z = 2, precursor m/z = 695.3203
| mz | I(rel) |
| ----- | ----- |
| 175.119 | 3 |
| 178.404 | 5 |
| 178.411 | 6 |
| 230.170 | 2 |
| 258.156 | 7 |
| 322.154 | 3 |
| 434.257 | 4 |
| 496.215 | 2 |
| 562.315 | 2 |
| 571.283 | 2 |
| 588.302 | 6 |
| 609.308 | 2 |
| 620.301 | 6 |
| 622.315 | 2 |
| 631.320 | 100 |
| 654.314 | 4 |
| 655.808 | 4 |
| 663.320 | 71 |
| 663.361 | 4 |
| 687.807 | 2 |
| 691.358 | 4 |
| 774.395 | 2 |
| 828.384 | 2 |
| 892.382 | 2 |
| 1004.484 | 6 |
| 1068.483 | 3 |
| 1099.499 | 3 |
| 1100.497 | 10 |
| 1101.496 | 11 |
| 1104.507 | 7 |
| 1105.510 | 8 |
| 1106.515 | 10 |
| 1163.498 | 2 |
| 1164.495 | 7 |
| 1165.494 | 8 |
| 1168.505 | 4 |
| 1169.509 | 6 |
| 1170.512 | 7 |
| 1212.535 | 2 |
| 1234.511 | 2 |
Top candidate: (tmtpro)-EQEM(ox)TEM(ox)R [90%]
Precursor error: +1.7 ppm
Explained intensity: 32%
Cleavages seen: 5 of 7
Source protein: Lamin-B2 (LMNB2, Q03252)
Location: 357-364
Taxon: Homo sapiens
Precursor neutral mass: 1388.626 Da
Assignments:
175.119 → y1
258.156 → y2-CH4SO
322.154 → y2
434.257 → b1
562.315 → b2
663.320 → prec-CH4SO(2+)
663.361 → a3
691.358 → b3
774.395 → b4-CH4SO
892.382 → y7-CH4SO
1004.484 → b6-CH4SO
1068.483 → b6

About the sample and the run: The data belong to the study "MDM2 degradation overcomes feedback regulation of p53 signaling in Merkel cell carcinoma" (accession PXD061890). Organism: Homo sapiens. The digest was prepared with trypsin. Spectra were recorded on Orbitrap Fusion Lumos using HCD fragmentation.